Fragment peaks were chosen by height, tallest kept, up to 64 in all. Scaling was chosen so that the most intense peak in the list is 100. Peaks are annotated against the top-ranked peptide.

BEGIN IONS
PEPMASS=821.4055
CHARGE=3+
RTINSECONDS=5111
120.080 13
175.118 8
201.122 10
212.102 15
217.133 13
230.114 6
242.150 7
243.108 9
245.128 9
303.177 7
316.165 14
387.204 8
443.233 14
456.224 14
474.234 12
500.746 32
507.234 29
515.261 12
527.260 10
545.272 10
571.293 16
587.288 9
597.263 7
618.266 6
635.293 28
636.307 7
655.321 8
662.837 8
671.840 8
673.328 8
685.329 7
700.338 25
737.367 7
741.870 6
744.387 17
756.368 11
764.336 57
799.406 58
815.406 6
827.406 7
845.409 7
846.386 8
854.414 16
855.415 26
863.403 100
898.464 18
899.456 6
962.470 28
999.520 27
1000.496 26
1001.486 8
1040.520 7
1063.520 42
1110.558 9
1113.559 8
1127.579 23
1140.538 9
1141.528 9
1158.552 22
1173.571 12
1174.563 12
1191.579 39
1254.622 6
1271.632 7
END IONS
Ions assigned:
y(1) +R: 175.12
y(2) +Q: 303.18
y(4) +GM(+15.99): 507.23
y(5) +Q: 635.29
y(6) +E: 764.34
y(7) +V: 863.40
y(8) +V: 962.47
y(9) +T: 1063.52
y(10) +Q: 1191.58
b(5): 474.23
b(6) +A: 545.27
b(7) +Q: 673.33
b(9) +TA: 845.41
b(13): 1158.55
b(14) +I: 1271.63
y(4)-CH4SO: 443.23
y(5)-CH4SO: 571.29
y(5)-NH3: 618.27
y(6)-CH4SO: 700.34
y(7)-CH4SO: 799.41
y(9)-CH4SO: 999.52
y(10)-CH4SO: 1127.58
y(10)-H2O: 1173.57
y(10)-H2O(2+): 587.29
b(5)-H2O: 456.22
b(6)-H2O: 527.26
b(7)-H2O: 655.32
b(8)-H2O: 756.37
b(9)-H2O: 827.41
b(13)-H2O: 1140.54
b(13)-NH3: 1141.53
p-H2O(3+): 815.41
int. TV: 201.12
int. QT-H2O: 212.10
int. PF-CO: 217.13
int. QT: 230.11
int. IQ: 242.15
int. AGN: 243.11
int. PF: 245.13
int. PFA: 316.17
int. PFAA: 387.20
int. PFAAQ: 515.26
F immonium: 120.08
Interpretation: GTPFAAQTAAGNAIQTVVEQGM(+15.99)QR
ID confidence: 0.99
Close rivals: nothing close
PTMs: oxidation on M22 | Theoretical neutral mass: 2461.2020 Da | Intensity explained: 76% | Cleavages seen: 14 of 23 | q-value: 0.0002 | Protein's organism: Pisum sativum | Measured neutral mass: 2461.195 Da | Stretches of unproven order: G1-A5, T8-A9, A10-A13, G21-M22

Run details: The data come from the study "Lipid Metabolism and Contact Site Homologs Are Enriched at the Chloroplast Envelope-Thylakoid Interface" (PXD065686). Species: Lathyrus oleraceus. Sample details: material: chloroplast membrane fraction; extract: sucrose gradient membrane fraction, in-gel tryptic digest. enzyme=trypsin. Run on Orbitrap Eclipse.